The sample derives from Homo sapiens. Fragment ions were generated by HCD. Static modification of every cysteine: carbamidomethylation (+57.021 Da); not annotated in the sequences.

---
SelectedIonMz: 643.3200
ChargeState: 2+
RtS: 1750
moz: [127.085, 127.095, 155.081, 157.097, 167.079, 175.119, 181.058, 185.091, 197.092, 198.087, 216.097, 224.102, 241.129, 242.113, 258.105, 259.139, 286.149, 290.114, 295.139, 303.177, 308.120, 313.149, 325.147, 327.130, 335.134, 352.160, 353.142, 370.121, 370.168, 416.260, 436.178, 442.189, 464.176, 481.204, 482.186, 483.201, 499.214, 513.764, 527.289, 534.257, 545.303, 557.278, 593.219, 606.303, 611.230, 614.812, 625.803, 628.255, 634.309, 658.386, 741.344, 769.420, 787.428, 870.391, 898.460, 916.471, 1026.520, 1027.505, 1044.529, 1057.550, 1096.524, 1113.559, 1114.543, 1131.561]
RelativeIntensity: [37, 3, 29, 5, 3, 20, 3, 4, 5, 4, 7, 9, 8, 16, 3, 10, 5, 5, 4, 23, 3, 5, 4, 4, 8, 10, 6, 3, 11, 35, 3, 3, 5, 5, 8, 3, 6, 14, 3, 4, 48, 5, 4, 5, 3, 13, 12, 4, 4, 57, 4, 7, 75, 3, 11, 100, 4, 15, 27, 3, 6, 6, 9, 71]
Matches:
- GPSQEELEIQR 0.99
Modified residues: none
Formula: C53H88N16O21
Calculated mass: 1284.6310 Da
Explained intensity: 88%
Cleavages seen: 10 of 10
Protein match: Protein enabled homolog (ENAH, Q8N8S7)
Location: 134-144
Precursor neutral mass: 1284.625 Da
Peak labels:
- 127.085: a2+
- 155.081: b2+
- 157.097: int PS-CO
- 167.079: int PS-H2O
- 175.119: y1+
- 185.091: int PS
- 198.087: int SQ-H2O
- 216.097: int SQ
- 224.102: b3-H2O+
- 242.113: b3+
- 286.149: y2-NH3+
- 295.139: int PSQ-H2O
- 303.177: y2+
- 313.149: int PSQ
- 352.160: b4-H2O+
- 353.142: b4-NH3+
- 370.168: b4+
- 416.260: y3+
- 442.189: int PSQE
- 481.204: b5-H2O+
- 482.186: b5-NH3+
- 499.214: b5+
- 513.764: y8-H2O++
- 527.289: y4-H2O+
- 545.303: y4+
- 557.278: y9-H2O++
- 606.303: y10-NH3++
- 611.230: b6-NH3+
- 614.812: y10++
- 628.255: b6+
- 658.386: y5+
- 741.344: b7+
- 769.420: y6-H2O+
- 787.428: y6+
- 898.460: y7-H2O+
- 916.471: y7+
- 1026.520: y8-H2O+
- 1027.505: y8-NH3+
- 1044.529: y8+
- 1113.559: y9-H2O+
- 1114.543: y9-NH3+
- 1131.561: y9+